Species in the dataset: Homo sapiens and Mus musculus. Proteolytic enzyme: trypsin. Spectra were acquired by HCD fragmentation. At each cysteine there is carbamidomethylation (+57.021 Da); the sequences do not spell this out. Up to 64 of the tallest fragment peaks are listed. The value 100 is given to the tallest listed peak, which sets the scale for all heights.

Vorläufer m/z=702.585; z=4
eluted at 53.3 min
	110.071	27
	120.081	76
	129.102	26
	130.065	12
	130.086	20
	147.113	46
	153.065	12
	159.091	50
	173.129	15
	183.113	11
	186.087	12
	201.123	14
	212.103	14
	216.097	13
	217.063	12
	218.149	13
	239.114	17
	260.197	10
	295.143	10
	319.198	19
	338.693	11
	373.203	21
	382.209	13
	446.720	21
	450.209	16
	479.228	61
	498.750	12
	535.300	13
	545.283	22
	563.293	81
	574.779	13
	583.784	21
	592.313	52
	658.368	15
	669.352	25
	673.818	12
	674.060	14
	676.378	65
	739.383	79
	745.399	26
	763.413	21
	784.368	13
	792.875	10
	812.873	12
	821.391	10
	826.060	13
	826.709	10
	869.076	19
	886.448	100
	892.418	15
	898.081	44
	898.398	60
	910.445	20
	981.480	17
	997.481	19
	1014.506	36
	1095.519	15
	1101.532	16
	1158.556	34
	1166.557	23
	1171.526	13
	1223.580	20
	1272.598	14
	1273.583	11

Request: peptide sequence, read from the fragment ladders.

Neutral mass 2806.311 Da (precursor m/z 702.585, 4+).

y ions in order from the C-terminus, measured from water plus a proton (19.018):
y1 147.113: +128.095 = K
y2 218.149: +71.036 = A
y3 319.198: +101.049 = T
y4 479.228: +160.030 = C(+57.02)
y5 592.313: +113.085 = L/I
y6 739.383: +147.070 = F
y7 886.448: +147.065 = F
y8 1014.506: +128.058 = Q
y9 1101.532: +87.026 = S
y10 1158.556: +57.024 = G
y11 1272.598: +114.042 = N
Remaining mass between the last y ion and MH+: 1534.72 = residues not identified by this step

b ladder (N-terminus first), start = proton (1.007):
b2 239.114: +238.107 = maybe H + T; order not shown
b ion 450.209: +211.095 = maybe N + P; order not shown
b ion 563.293: +113.084 = L/I
b ion 676.378: +113.085 = L/I
b ion 763.413: +87.035 = S
b ion 910.445: +147.032 = M(+15.99)
b ion 981.480: +71.035 = A
b ion 1095.519: +114.039 = N
b ion 1166.557: +71.038 = A
b ion 1223.580: +57.023 = G

Given the precursor mass, the b ion at 1223.580 and the y ion at 1272.598 break bonds that are 312.15 apart: residues not identified by this step

Sequence with mass gaps: <gap 238.107><gap 211.095>LLSM[Oxidation]ANAG<gap 312.15>NGSQFFLCTAK. L = Leu or Ile.

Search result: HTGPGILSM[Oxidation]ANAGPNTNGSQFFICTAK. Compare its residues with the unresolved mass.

238.107 = HT (calculated 238.107)
211.095 = GPG (calculated 211.096)
312.15 = PNT (calculated 312.143)
The whole peptide comes to 2806.317 Da, against 2806.311 measured.

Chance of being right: 0.99
Annotation: {"886.448": "y7+", "563.293": "b6+", "739.383": "y6+", "120.081": "imm(F)", "676.378": "b7+", "479.228": "y4+", "592.313": "y5+", "147.113": "y1+", "1014.506": "y8+", "1158.556": "y10+", "110.071": "imm(H)", "745.399": "b8-H2O+", "129.102": "y1-H2O+", "1166.557": "b12+", "545.283": "b6-H2O+", "583.784": "b12++", "446.720": "b9-H2O++", "763.413": "b8+", "373.203": "b8-H2O++", "130.086": "y1-NH3+", "910.445": "b9+", "1223.580": "b13+", "997.481": "y8-NH3+", "319.198": "y3+", "239.114": "b2+", "981.480": "b10+", "450.209": "b5+", "1101.532": "y9+", "1095.519": "b11+", "658.368": "b7-H2O+", "201.123": "y2-NH3+", "1272.598": "y11+", "212.103": "int PN", "216.097": "int NT", "535.300": "a6+", "574.779": "b12-H2O++", "382.209": "b8++", "218.149": "y2+", "784.368": "y14-NH3++", "498.750": "y8-H2O++", "186.087": "int AN", "812.873": "y15-NH3++", "338.693": "b7++", "295.143": "int FF", "821.391": "y15++", "792.875": "y14++"}